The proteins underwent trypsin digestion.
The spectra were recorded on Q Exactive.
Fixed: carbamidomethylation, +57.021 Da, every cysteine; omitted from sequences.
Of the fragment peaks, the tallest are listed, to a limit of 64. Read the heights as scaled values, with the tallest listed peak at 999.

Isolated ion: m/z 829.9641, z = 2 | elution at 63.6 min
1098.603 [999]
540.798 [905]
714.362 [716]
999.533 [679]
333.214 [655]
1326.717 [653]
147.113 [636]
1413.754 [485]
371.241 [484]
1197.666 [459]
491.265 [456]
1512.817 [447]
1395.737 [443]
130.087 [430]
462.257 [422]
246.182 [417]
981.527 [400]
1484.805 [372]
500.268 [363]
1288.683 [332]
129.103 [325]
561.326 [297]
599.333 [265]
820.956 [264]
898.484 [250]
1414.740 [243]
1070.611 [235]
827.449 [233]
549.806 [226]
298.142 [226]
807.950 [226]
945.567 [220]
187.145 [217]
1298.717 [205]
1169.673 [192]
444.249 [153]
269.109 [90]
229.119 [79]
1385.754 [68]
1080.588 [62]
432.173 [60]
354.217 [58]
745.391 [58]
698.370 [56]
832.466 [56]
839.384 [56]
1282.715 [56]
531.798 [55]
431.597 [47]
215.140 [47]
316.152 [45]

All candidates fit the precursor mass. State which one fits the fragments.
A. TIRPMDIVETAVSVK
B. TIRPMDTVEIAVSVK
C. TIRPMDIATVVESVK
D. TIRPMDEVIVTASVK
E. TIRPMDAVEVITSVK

Answer: C

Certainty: 0.99
Peak identities:
m/z 147.11: y_1
m/z 246.18: y_2
m/z 333.21: y_3
m/z 462.26: y_4
m/z 561.33: y_5
m/z 945.57: y_9
m/z 1288.68: y_12
m/z 215.14: b_2
m/z 371.24: b_3
m/z 599.33: b_5
m/z 714.36: b_6
m/z 827.45: b_7
m/z 898.48: b_8
m/z 999.53: b_9
m/z 500.27: b_9^2
m/z 1098.60: b_10
m/z 549.81: b_10^2
m/z 1197.67: b_11
m/z 1326.72: b_12
m/z 1413.75: b_13
m/z 1512.82: b_14
m/z 129.10: y_1-18
m/z 130.09: y_1-17
m/z 444.25: y_4-18
m/z 354.22: b_3-17
m/z 981.53: b_9-18
m/z 491.27: b_9-18^2
m/z 1080.59: b_10-18
m/z 540.80: b_10-18^2
m/z 1395.74: b_13-18
m/z 698.37: b_13-18^2
m/z 187.15: a_2
m/z 1070.61: a_10
m/z 1169.67: a_11
m/z 1298.72: a_12
m/z 1385.75: a_13
m/z 820.96: prec-18^2
m/z 229.12: int. DI
m/z 298.14: int. VES-18
m/z 316.15: int. VES